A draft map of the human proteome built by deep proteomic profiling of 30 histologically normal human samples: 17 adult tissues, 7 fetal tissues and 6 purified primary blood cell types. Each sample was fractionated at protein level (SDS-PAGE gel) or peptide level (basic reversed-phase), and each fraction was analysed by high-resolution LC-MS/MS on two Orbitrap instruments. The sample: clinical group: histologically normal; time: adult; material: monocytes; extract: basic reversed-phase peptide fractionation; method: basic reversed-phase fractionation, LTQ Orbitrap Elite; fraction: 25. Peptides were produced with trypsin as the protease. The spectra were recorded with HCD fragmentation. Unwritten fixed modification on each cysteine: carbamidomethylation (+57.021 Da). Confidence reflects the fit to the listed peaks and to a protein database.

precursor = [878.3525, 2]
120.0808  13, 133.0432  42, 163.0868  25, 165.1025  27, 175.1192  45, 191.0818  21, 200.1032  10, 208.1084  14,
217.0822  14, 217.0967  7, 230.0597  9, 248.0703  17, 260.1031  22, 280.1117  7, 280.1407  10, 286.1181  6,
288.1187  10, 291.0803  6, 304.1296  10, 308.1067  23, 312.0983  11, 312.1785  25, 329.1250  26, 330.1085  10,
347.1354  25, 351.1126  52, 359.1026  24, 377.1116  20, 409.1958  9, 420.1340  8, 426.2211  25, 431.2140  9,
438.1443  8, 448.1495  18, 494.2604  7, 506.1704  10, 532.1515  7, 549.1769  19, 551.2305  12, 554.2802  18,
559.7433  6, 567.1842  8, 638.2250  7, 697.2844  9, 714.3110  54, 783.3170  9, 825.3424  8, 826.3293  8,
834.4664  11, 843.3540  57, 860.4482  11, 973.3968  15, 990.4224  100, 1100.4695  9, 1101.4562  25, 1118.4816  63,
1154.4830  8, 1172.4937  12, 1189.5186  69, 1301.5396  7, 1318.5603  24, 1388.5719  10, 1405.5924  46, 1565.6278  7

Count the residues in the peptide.
13 amino acid residues.

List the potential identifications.
(carb)-FCSEAQFECQNHR, confident, 99%

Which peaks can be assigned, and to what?
y7 (990.4224); y9 (1189.5186); y8 (1118.4816); y6 (843.3540); y5 (714.3110); b2 (351.1126); y11 (1405.5924); y1 (175.1192); imm. C(cam) (133.0432); a1 (163.0868); y2 (312.1785); y3 (426.2211); y8-NH3 (1101.4562); y10 (1318.5603); internal-CSE-H2O (359.1026); b1 (191.0818); internal-CSE (377.1116); b4-H2O (549.1769); internal-CSEA (448.1495); y4 (554.2802); internal-CS (248.0703); y7-NH3 (973.3968); internal-SE (217.0822); imm. F (120.0808); y9-NH3 (1172.4937); y8-NH3²⁺ (551.2305); internal-SEA (288.1187); y11-NH3 (1388.5719); internal-AQ (200.1032); internal-CS-H2O (230.0597); y8-H2O (1100.4695); y3-NH3 (409.1958); y5-NH3 (697.2844); y12²⁺ (783.3170); y6-NH3 (826.3293); b3 (438.1443); b3-H2O (420.1340); b4 (567.1842); y6-H2O (825.3424); y10-NH3 (1301.5396); y12 (1565.6278); b5 (638.2250); y8²⁺ (559.7433)

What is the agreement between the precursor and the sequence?
Theory gives m/z 878.3517; the error is then +0.9 ppm.

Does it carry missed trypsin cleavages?
No missed cleavages.

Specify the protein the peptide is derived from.
Prolow-density lipoprotein receptor-related protein 1 (LRP1, Q07954), residues 2733 to 2745.

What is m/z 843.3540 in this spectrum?
The ion y6 gives the peak at m/z 843.3540; it corresponds to the last 6 residues (ECQNHR), charge 1+.